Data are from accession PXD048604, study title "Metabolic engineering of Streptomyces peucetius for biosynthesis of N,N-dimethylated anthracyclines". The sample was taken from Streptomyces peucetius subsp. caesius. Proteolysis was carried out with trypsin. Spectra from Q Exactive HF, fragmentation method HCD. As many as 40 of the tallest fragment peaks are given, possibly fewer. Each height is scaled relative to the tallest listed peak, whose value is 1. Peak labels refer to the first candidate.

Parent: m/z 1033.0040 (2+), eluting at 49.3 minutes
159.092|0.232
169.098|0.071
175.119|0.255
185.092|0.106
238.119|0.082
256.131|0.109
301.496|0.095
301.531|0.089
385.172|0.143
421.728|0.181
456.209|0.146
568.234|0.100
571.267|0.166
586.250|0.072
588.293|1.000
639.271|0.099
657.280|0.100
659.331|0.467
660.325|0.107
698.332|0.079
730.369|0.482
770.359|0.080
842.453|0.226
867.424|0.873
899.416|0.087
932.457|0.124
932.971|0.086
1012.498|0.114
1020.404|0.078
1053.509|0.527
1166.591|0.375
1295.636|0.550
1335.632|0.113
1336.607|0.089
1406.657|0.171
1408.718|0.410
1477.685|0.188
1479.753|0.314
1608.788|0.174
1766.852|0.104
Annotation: 175.119: y1 +R; 588.293: y5; 659.331: y6 +A; 730.369: y7 +A; 867.424: y8 +H; 1053.509: y9 +W; 1166.591: y10 +L; 1295.636: y11 +E; 1408.718: y12 +I; 1479.753: y13 +A; 1608.788: y14 +E; 1766.852: y16 +SA; 932.457: y17(2+) +P; 586.250: b7; 657.280: b8 +A; 770.359: b9 +I; 899.416: b10 +E; 1012.498: b11 +L; 1335.632: b13 +WH; 1406.657: b14 +A; 1477.685: b15 +A; 571.267: y5-17; 568.234: b7-18; 639.271: b8-18; 169.098: AP internal; 185.092: SP internal; 238.119: PSA-18 internal; 256.131: PSA internal; 385.172: PSAE internal; 456.209: PSAEA internal; 159.092: imm. W
Best candidate: GGSPSAEAIELWHAAPGC(cam)VR 0.99
Modifications: carbamidomethylation on C18 | Calculated mass: 2063.9847 Da | Precursor mass error: +4.2 ppm | Intensity explained: 88% | Neutral mass: 2063.993 Da | Order taken from the database: G1-S3, S5-A6, P16-V19